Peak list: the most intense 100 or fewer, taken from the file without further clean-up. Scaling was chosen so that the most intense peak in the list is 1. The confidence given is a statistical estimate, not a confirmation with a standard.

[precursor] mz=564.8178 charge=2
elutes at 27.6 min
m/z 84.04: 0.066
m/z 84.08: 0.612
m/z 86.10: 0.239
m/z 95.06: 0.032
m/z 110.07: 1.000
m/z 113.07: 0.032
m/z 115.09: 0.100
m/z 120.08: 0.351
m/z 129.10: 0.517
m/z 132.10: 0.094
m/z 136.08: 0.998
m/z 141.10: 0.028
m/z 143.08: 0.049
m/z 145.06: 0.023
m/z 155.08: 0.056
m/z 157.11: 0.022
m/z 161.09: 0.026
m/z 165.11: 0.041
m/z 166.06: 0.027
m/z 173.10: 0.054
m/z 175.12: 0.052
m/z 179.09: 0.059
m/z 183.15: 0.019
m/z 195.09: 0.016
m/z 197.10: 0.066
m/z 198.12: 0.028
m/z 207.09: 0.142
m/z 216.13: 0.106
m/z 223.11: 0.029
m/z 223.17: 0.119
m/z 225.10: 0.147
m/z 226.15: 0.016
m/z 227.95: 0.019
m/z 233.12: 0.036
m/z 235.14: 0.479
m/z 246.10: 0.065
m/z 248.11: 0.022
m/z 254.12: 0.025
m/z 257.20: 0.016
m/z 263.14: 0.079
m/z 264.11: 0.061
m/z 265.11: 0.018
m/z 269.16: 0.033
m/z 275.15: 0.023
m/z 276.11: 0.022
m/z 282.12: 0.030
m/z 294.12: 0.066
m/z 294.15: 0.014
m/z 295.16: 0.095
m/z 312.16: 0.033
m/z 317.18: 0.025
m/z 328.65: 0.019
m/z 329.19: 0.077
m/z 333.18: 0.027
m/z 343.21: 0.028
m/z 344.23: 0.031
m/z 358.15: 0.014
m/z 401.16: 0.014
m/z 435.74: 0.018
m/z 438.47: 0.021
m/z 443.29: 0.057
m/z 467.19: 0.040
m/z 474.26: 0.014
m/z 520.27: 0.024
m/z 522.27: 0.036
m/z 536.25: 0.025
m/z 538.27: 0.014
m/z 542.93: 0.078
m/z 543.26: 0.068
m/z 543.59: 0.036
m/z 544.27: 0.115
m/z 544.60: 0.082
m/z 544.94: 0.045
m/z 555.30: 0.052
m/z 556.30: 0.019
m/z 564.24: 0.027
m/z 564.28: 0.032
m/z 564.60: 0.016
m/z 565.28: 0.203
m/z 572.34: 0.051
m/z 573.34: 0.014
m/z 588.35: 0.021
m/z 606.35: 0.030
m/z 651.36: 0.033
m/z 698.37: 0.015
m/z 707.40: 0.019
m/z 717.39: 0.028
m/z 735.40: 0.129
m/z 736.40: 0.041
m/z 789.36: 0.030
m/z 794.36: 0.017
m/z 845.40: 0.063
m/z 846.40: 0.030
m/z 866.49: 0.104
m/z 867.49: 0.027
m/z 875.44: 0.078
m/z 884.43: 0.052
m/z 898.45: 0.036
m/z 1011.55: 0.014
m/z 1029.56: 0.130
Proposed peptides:
#1 VYSKKVEYL (moderate, 75%)
#2 VYSKKEVYL (very low, 20%)
Neutral mass: 1127.621 Da
Peak annotations (first sequence): y_1 132.10, y_2 295.16, y_5 651.36, y_7 866.49, y_8 1029.56, b_2 263.14, b_5 606.35, y_8-H2O 1011.55, b_5-H2O 588.35, a_2 235.14, int SKK 344.23, int SKKV 443.29, int KVEY 520.27, Imm-E-H2O 84.04, Imm-K-NH3 84.08, Imm-L/I 86.10, Imm-Y 136.08

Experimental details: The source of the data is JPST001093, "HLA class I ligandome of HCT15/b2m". Source species: Homo sapiens. Enzyme: none (no digestion step). Which instrument? Q Exactive.